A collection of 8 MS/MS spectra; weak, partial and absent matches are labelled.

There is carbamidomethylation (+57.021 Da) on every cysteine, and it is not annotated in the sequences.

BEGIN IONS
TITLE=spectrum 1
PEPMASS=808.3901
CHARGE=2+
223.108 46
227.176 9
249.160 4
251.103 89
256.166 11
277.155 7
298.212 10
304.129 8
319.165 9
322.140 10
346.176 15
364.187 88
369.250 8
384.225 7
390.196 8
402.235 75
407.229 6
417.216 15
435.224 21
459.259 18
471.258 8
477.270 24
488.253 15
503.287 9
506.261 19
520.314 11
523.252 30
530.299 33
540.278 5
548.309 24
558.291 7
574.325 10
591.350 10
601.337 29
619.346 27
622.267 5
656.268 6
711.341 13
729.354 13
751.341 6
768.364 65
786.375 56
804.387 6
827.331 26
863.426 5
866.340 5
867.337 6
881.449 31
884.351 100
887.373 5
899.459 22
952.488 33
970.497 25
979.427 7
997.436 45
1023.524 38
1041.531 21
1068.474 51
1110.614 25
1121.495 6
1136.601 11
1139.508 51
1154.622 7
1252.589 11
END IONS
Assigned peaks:
mz,ion
223.108,a2
227.176,int LL
249.160,int YL-28
251.103,b2
256.166,int LAA
277.155,int YL
298.212,int LLA
346.176,b3-18
364.187,b3
369.250,int LLAA
384.225,y4-18
402.235,y4
459.259,b4-18
471.258,y5-98
477.270,b4
520.314,a5
530.299,b5-18
548.309,b5
558.291,y6-98
591.350,a6
601.337,b6-18
619.346,b6
656.268,y6
729.354,y8-98
786.375,y9-98
827.331,y8
866.340,y9-18
884.351,y9
899.459,y10-98
970.497,y11-98
979.427,y10-18
997.436,y10
1041.531,y12-98
1068.474,y11
1121.495,y12-18
1139.508,y12
1154.622,y13-98
1252.589,y13
Candidate sequences: {"SYLLAALGGNSS[Phospho]PSAK": "90%", "SYLLAALGGNS[Phospho]SPSAK": "5%"}
Too few site-determining ions to place the modification firmly.
Elemental formula: C67H111N18O26P
Calculated mass: 1614.7655 Da
Precursor error: +0.1 ppm
Precursor neutral mass: 1614.766 Da
Cleavage: one end was not made by the enzyme

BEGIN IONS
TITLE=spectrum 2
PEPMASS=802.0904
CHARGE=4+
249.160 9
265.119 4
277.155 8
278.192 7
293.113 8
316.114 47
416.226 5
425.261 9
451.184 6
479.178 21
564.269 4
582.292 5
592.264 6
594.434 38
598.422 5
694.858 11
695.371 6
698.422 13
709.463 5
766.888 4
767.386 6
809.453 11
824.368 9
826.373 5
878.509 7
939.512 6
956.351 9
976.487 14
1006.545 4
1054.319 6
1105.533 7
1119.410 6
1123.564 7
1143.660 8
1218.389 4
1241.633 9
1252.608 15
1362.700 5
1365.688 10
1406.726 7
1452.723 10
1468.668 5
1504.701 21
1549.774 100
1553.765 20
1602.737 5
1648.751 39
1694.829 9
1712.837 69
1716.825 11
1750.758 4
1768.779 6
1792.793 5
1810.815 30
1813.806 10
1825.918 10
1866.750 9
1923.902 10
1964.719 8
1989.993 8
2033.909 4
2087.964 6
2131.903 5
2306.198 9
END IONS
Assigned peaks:
mz,ion
416.226,b4
698.422,y6
878.509,y8-98
976.487,y8
1143.660,y11-98
1241.633,y11
1694.829,y16-98
1792.793,y16
1866.750,b17-98
1964.719,b17
2131.903,b20-98
Candidate sequences: {"SATRPS[Phospho]PS[Phospho]PERSST[Phospho]GPEPPAPT[Phospho]PLLAER": "20%", "SATRPS[Phospho]PS[Phospho]PERSS[Phospho]TGPEPPAPT[Phospho]PLLAER": "15%", "SATRPS[Phospho]PS[Phospho]PERS[Phospho]STGPEPPAPT[Phospho]PLLAER": "5%", "something unlisted": "60%"}
Too few site-determining ions to place the modification firmly.
Precursor neutral mass: 3204.332 Da

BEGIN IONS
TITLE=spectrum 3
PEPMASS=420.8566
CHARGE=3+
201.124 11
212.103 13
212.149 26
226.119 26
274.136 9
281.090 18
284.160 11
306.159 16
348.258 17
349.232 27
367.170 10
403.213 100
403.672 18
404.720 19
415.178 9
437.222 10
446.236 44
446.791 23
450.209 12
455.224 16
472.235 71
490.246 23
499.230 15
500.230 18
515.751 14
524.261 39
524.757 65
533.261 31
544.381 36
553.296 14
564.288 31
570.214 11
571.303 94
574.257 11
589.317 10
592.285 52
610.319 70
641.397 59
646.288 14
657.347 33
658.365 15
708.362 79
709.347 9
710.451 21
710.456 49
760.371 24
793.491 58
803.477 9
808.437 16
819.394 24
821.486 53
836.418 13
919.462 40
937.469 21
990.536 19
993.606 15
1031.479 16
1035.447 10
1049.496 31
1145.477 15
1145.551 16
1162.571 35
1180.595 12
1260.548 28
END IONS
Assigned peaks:
mz,ion
226.119,b2
306.159,y2
367.170,int TQH
403.213,y3
403.672,y6^2
415.178,p-17^3
455.224,b4
472.235,y4-98
533.261,y9-98^2
564.288,a5
570.214,y4
571.303,y5-98
592.285,b5
708.362,y6-98
760.371,b7-98
836.418,y7-98
937.469,y8-98
1035.447,y8
Candidate sequences: {"PQTQHVS[Phospho]PMR": "99%"}
Elemental formula: C49H82N17O18PS
Calculated mass: 1259.5482 Da
Precursor error: -0.2 ppm
Precursor neutral mass: 1259.548 Da
Cleavage: one end was not made by the enzyme

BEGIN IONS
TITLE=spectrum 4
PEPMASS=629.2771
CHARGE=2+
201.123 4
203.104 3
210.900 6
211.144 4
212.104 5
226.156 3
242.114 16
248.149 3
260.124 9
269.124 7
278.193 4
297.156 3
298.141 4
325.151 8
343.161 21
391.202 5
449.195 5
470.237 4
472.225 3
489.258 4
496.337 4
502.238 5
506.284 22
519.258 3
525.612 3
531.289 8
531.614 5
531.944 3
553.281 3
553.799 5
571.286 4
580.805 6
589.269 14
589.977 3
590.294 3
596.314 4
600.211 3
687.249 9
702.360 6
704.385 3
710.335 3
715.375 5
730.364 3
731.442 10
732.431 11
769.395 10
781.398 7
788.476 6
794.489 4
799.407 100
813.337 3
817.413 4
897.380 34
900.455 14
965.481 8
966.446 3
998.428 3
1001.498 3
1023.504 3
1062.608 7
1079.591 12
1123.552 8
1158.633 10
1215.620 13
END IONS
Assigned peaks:
mz,ion
201.123,int LS
203.104,int TT
211.144,int PL
242.114,b3-18
260.124,b3
343.161,b4-18
449.195,y8^2
502.238,y5-98
589.269,y6-98
600.211,y5
687.249,y6
702.360,y7-98
715.375,b8
799.407,y8-98
897.380,y8
900.455,y9-98
998.428,y9
1001.498,y10-98
Candidate sequences: {"SATTPLSGNSS[Phospho]R": "50%", "SATTPLSGNS[Phospho]SR": "45%"}
Too few site-determining ions to place the modification firmly.
Precursor neutral mass: 1256.540 Da

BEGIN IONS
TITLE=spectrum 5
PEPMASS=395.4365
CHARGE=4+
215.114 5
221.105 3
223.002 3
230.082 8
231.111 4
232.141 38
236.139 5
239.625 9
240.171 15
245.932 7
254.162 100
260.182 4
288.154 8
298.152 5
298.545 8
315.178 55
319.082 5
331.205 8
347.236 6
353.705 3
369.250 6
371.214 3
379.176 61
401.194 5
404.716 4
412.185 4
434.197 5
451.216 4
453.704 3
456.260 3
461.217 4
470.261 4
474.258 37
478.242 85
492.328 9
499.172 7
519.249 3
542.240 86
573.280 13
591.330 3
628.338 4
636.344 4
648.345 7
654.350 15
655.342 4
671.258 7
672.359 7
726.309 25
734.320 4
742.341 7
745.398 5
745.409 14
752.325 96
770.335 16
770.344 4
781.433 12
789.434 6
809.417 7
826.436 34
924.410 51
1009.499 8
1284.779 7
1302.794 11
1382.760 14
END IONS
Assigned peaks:
mz,ion
215.114,y2-17
232.141,y2
254.162,b2
315.178,y3-64
319.082,int HT[Phospho]
379.176,y3
434.197,b7^2
453.704,b8-18^2
470.261,b9-98^2
474.258,b4-98
478.242,y4-64
519.249,b9^2
542.240,y4
591.330,y5-64
648.345,y6-64
672.359,b6-98
742.341,a6
745.398,y7-64
752.325,b6-18
770.335,b6
826.436,b8-98
924.410,b8
Candidate sequences: {"RPHT[Phospho]PTPGIYM[Oxidation]GR": "98%"}
Elemental formula: C65H104N21O21PS
Calculated mass: 1577.7174 Da
Precursor error: -0.3 ppm
Precursor neutral mass: 1577.717 Da

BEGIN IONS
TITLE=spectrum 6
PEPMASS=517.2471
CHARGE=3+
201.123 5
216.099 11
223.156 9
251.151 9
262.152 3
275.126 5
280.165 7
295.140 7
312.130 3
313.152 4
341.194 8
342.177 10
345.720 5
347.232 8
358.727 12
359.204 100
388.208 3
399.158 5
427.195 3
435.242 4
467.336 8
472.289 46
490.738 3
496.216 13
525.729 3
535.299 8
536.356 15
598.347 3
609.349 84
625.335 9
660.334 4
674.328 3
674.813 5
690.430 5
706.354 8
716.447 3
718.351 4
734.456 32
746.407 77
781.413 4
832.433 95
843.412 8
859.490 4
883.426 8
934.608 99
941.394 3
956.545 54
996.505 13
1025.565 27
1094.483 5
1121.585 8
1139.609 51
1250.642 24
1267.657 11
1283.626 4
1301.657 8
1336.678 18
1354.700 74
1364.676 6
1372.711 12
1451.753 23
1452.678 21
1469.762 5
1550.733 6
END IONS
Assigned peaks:
mz,ion
216.099,int SQ
223.156,int IH-28
251.151,int IH
262.152,y2
275.126,int HH
295.140,b3-18
313.152,b3
341.194,y3-18
342.177,y3-17
359.204,y3
388.208,int IHH
427.195,b4
472.289,y4
490.738,b9-98^2
496.216,b5-98
598.347,int PIHHI
609.349,y5
674.328,y11-18^2
674.813,y11-17^2
706.354,b7-98
746.407,y6
843.412,b8-98
859.490,y7
941.394,b8
956.545,y8
1025.565,y9-98
1139.609,y10-98
1354.700,y12-98
1452.678,y12
Candidate sequences: {"PSQNS[Phospho]PIHHIPSR": "99%"}
Elemental formula: C63H101N22O22P
Calculated mass: 1548.7198 Da
Precursor error: -0.2 ppm
Precursor neutral mass: 1548.719 Da
Cleavage: one end was not made by the enzyme

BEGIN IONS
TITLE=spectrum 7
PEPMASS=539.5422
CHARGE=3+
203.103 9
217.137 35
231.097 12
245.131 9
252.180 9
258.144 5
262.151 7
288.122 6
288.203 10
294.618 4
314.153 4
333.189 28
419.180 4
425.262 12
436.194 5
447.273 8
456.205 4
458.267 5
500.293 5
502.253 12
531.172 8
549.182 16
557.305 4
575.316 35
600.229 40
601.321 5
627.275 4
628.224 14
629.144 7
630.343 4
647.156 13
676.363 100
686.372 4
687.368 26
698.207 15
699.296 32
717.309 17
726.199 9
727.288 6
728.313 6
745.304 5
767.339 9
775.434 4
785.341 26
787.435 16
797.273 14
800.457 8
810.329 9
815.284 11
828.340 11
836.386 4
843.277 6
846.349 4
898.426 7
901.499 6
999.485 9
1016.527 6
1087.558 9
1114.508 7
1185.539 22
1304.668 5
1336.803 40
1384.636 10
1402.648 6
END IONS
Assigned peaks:
mz,ion
262.151,y2
333.189,y3
557.305,y5-18
575.316,y5
647.156,b5-98
676.363,y6
775.434,y7
843.277,b7-98
Candidate sequences: {"S[Phospho]RSS[Phospho]S[Phospho]PVTELASR": "35%", "S[Phospho]RS[Phospho]SS[Phospho]PVTELASR": "30%", "SRS[Phospho]S[Phospho]S[Phospho]PVTELASR": "25%", "S[Phospho]RS[Phospho]S[Phospho]SPVTELASR": "10%"}
Too few site-determining ions to place the modification firmly.
Precursor neutral mass: 1615.605 Da

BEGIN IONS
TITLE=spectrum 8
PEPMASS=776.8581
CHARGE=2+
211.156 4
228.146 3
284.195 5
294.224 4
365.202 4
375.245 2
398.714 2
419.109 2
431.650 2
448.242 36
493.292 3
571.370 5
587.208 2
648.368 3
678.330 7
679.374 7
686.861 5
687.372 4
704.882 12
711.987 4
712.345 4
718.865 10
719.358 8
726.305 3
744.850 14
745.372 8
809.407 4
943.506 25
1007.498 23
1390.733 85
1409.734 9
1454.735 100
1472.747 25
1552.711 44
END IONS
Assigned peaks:
mz,ion
228.146,b2
365.202,b3
448.242,b4-98
712.345,y6
726.305,b6-18
809.407,y7
943.506,y9-64
1007.498,y9
1552.711,p
Candidate sequences: {"RAHT[Phospho]PTPGIYM[Oxidation]GR": "90%"}
Elemental formula: C63H102N21O21PS
Calculated mass: 1551.7017 Da
Precursor error: -0.1 ppm
Precursor neutral mass: 1551.702 Da

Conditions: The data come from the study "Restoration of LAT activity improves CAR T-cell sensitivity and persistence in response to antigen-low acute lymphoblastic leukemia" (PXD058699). Sampled organism(s): Homo sapiens. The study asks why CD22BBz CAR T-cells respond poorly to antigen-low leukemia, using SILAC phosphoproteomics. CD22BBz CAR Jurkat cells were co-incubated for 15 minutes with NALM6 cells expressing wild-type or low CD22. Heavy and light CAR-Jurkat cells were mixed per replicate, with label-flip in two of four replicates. The digesting enzyme was trypsin. Data were collected on Q Exactive HF-X. Fragment peaks have been charge-reduced to 1+ wherever their charge could be determined.